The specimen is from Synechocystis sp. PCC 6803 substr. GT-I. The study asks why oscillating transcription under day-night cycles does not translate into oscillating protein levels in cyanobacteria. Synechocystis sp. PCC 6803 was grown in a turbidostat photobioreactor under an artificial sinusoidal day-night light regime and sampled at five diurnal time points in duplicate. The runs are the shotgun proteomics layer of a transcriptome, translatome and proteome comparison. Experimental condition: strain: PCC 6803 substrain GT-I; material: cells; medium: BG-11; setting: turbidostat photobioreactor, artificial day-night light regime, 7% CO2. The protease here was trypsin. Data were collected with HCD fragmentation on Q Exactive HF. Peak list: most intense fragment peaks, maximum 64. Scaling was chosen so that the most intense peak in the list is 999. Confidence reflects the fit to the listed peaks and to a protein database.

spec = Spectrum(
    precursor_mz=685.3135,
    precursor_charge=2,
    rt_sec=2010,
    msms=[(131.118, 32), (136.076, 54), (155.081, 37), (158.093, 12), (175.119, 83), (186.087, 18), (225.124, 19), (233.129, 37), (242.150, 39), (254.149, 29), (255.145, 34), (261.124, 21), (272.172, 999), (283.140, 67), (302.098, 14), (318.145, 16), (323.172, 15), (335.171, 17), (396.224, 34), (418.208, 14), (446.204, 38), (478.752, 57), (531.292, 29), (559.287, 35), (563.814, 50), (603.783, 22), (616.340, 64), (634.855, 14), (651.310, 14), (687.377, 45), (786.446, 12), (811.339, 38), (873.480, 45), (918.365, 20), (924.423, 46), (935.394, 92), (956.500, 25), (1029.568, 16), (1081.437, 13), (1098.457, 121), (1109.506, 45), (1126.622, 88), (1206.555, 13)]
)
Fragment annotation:
175.119	y1
272.172	y2
651.310	y5
811.339	y6
924.423	y7
1109.506	y9
1206.555	y10
603.783	y10++
261.124	b2
318.145	b3
446.204	b4
559.287	b5
1098.457	b9
158.093	y1-NH3
255.145	y2-NH3
1081.437	b9-NH3
233.129	a2
418.208	a4
531.292	a5
155.081	int. PG
186.087	int. GQ
283.140	int. PGQ
136.076	imm(Y)
Likeliest peptide: YPGQLC(cam)TYDPR [99%]
Modified residues: carbamidomethylation on C6 | Chemical formula: C60H88N16O19S | Precursor error: -0.6 ppm | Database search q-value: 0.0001 | Protein: Putative diflavin flavoprotein A 3 (dfa3, P74373) | Precursor neutral mass: 1368.612 Da | Residues whose order the peaks leave open: T7-D9
Another precursor seems to contribute: IQPGVSVAPGSSIR, 2+, precursor 684.39. Ions: b2 242.150, b4 396.224, y6 616.340, y7 687.377, y8 786.446, y9 873.480, y11 1029.568, y12 1126.622